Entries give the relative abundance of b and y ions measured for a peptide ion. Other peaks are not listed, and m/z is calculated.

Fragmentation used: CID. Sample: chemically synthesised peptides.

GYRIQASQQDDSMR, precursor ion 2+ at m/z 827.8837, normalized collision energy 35
mz[306.159]=2.0 (y2)
mz[377.193]=10.0 (b3)
mz[393.191]=79.0 (y3)
mz[490.277]=7.0 (b4)
mz[508.218]=68.0 (y4)
mz[574.278]=2.0 (b10 2+)
mz[618.336]=9.0 (b5)
mz[623.245]=7.0 (y5)
mz[675.308]=1.0 (b12 2+)
mz[689.373]=9.0 (b6)
mz[717.841]=4.0 (y12 2+)
mz[751.304]=7.0 (y6)
mz[776.405]=6.0 (b7)
mz[799.373]=3.0 (y13 2+)
mz[879.362]=5.0 (y7)
mz[904.464]=7.0 (b8)
mz[966.395]=19.0 (y8)
mz[1032.522]=9.0 (b9)
mz[1037.432]=20.0 (y9)
mz[1147.549]=98.0 (b10)
mz[1165.490]=16.0 (y10)
mz[1262.576]=100.0 (b11)
mz[1278.574]=17.0 (y11)
mz[1349.608]=4.0 (b12)
mz[1480.649]=9.0 (b13)

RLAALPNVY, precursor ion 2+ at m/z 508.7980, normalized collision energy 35
mz[182.081]=7.0 (y1)
mz[281.150]=3.0 (y2)
mz[311.705]=2.0 (b6 2+)
mz[368.727]=7.0 (b7 2+)
mz[412.267]=3.0 (b4)
mz[418.261]=100.0 (b8 2+)
mz[492.245]=25.0 (y4)
mz[525.351]=34.0 (b5)
mz[605.329]=2.0 (y5)
mz[736.446]=19.0 (b7)
mz[835.515]=23.0 (b8)

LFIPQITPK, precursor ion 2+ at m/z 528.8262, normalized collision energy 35
mz[244.166]=3.0 (y2)
mz[261.160]=65.0 (b2)
mz[342.208]=7.0 (y6 2+)
mz[345.213]=9.0 (y3)
mz[374.244]=36.0 (b3)
mz[398.750]=25.0 (y7 2+)
mz[586.356]=1.0 (y5)
mz[683.409]=100.0 (y6)
mz[712.439]=8.0 (b6)
mz[796.493]=47.0 (y7)
mz[813.487]=5.0 (b7)
mz[943.561]=2.0 (y8)

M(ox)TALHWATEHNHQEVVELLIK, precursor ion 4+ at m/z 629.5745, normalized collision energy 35
mz[249.090]=5.1 (b2)
mz[260.197]=2.5 (y2)
mz[320.127]=1.3 (b3)
mz[357.742]=2.5 (y6 2+)
mz[373.281]=3.8 (y3)
mz[407.276]=2.5 (y7 2+)
mz[414.197]=1.3 (b7 2+)
mz[433.212]=2.5 (b4)
mz[482.551]=2.5 (b12 3+)
mz[486.365]=8.9 (y4)
mz[486.940]=7.6 (y12 3+)
mz[525.237]=11.4 (b13 3+)
mz[535.826]=10.1 (y9 2+)
mz[563.637]=6.3 (y14 3+)
mz[568.251]=27.9 (b14 3+)
mz[570.270]=7.6 (b5)
mz[587.316]=2.5 (y15 3+)
mz[597.772]=38.0 (b10 2+)
mz[601.274]=19.0 (b15 3+)
mz[604.356]=15.2 (y10 2+)
mz[615.408]=17.7 (y5)
mz[649.343]=22.8 (y16 3+)
mz[654.793]=2.5 (b11 2+)
mz[661.377]=8.9 (y11 2+)
mz[677.311]=16.5 (b17 3+)
mz[695.029]=26.6 (y17 3+)
mz[714.476]=41.8 (y6)
mz[723.323]=21.5 (b12 2+)
mz[729.907]=15.2 (y12 2+)
mz[732.724]=39.2 (y18 3+)
mz[752.700]=2.5 (b19 3+)
mz[756.350]=100.0 (b6)
mz[790.395]=35.4 (b20 3+)
mz[813.544]=16.5 (y7)
mz[827.387]=2.5 (b7)
mz[844.952]=20.3 (y14 2+)
mz[851.873]=7.6 (b14 2+)
mz[880.471]=24.0 (y15 2+)
mz[901.407]=6.3 (b15 2+)
mz[942.587]=15.2 (y8)
mz[950.942]=2.5 (b16 2+)
mz[973.510]=13.9 (y16 2+)
mz[1015.463]=2.5 (b17 2+)
mz[1070.646]=3.8 (y9)
mz[1072.005]=6.3 (b18 2+)
mz[1128.547]=3.8 (b19 2+)

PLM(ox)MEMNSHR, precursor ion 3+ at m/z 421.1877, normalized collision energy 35
mz[156.593]=5.7 (y2 2+)
mz[175.119]=31.4 (y1)
mz[200.109]=8.6 (y3 2+)
mz[211.144]=20.0 (b2)
mz[257.130]=17.1 (y4 2+)
mz[312.178]=28.6 (y2)
mz[322.650]=45.7 (y5 2+)
mz[358.180]=28.6 (b3)
mz[387.172]=14.3 (y6 2+)
mz[399.210]=85.7 (y3)
mz[452.692]=22.9 (y7 2+)
mz[489.220]=37.1 (b4)
mz[513.253]=100.0 (y4)
mz[526.210]=94.3 (y8 2+)
mz[544.222]=14.3 (b9 2+)
mz[582.752]=71.4 (y9 2+)
mz[618.263]=68.6 (b5)
mz[644.293]=20.0 (y5)
mz[749.303]=11.4 (b6)
mz[773.336]=5.7 (y6)

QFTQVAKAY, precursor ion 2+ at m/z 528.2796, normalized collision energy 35
mz[182.081]=49.0 (y1)
mz[226.629]=3.0 (y4 2+)
mz[253.118]=42.0 (y2)
mz[276.134]=13.0 (b2)
mz[340.192]=5.0 (y6 2+)
mz[377.182]=7.0 (b3)
mz[381.213]=68.0 (y3)
mz[390.716]=15.0 (y7 2+)
mz[402.224]=5.0 (b7 2+)
mz[437.743]=47.0 (b8 2+)
mz[452.250]=100.0 (y4)
mz[464.250]=3.0 (y8 2+)
mz[505.241]=18.0 (b4)
mz[551.319]=41.0 (y5)
mz[604.309]=10.0 (b5)
mz[675.346]=17.0 (b6)
mz[679.377]=15.0 (y6)
mz[780.425]=39.0 (y7)
mz[803.441]=22.0 (b7)
mz[874.478]=30.0 (b8)
mz[927.493]=2.0 (y8)

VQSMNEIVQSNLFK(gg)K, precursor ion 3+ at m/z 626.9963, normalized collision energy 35
mz[228.134]=15.0 (b2)
mz[315.166]=2.0 (b3)
mz[389.251]=4.0 (y2)
mz[425.743]=5.0 (y6 2+)
mz[489.772]=3.0 (y7 2+)
mz[536.319]=15.0 (y3)
mz[539.306]=9.0 (y8 2+)
mz[560.250]=2.0 (b5)
mz[595.848]=6.0 (y9 2+)
mz[649.403]=6.0 (y4)
mz[660.370]=2.0 (y10 2+)
mz[689.292]=4.0 (b6)
mz[717.391]=4.0 (y11 2+)
mz[763.446]=5.0 (y5)
mz[782.911]=13.0 (y12 2+)
mz[802.376]=10.0 (b7)
mz[826.427]=100.0 (y13 2+)
mz[850.478]=10.0 (y6)
mz[866.938]=5.0 (b14 2+)
mz[890.457]=9.0 (y14 2+)
mz[901.445]=3.0 (b8)
mz[978.537]=6.0 (y7)
mz[1029.503]=1.0 (b9)
mz[1077.605]=3.0 (y8)

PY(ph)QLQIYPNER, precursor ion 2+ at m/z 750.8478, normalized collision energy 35
mz[341.090]=11.0 (b2)
mz[418.204]=2.0 (y3)
mz[469.148]=26.0 (b3)
mz[515.257]=84.0 (y4)
mz[580.807]=2.0 (y9 2+)
mz[582.232]=24.0 (b4)
mz[678.321]=100.0 (y5)
mz[702.321]=2.0 (y10 2+)
mz[710.291]=31.0 (b5)
mz[791.405]=37.0 (y6)
mz[823.375]=49.0 (b6)
mz[919.463]=27.0 (y7)
mz[986.438]=42.0 (b7)
mz[1032.547]=13.0 (y8)
mz[1083.491]=2.0 (b8)
mz[1160.606]=11.0 (y9)
mz[1326.577]=3.0 (b10)
mz[1403.635]=1.0 (y10)

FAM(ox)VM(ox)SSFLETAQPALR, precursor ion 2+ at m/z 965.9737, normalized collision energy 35
mz[366.148]=5.1 (b3)
mz[456.293]=61.5 (y4)
mz[465.217]=5.1 (b4)
mz[499.785]=5.1 (y9 2+)
mz[573.319]=5.1 (y10 2+)
mz[584.352]=33.3 (y5)
mz[612.252]=7.7 (b5)
mz[655.389]=17.9 (y6)
mz[660.351]=7.7 (y12 2+)
mz[699.284]=12.8 (b6)
mz[733.869]=5.1 (y13 2+)
mz[756.436]=33.3 (y7)
mz[783.403]=5.1 (y14 2+)
mz[786.316]=5.1 (b7)
mz[856.921]=7.7 (y15 2+)
mz[885.479]=33.3 (y8)
mz[892.440]=17.9 (y16 2+)
mz[933.384]=100.0 (b8)
mz[998.563]=20.5 (y9)
mz[1046.469]=17.9 (b9)
mz[1145.631]=12.8 (y10)
mz[1175.511]=17.9 (b10)
mz[1232.663]=12.8 (y11)
mz[1276.559]=5.1 (b11)
mz[1319.695]=15.4 (y12)
mz[1347.596]=25.6 (b12)
mz[1466.731]=12.8 (y13)
mz[1475.655]=53.9 (b13)
mz[1565.799]=5.1 (y14)
mz[1756.828]=15.4 (b16)
mz[1783.872]=2.6 (y16)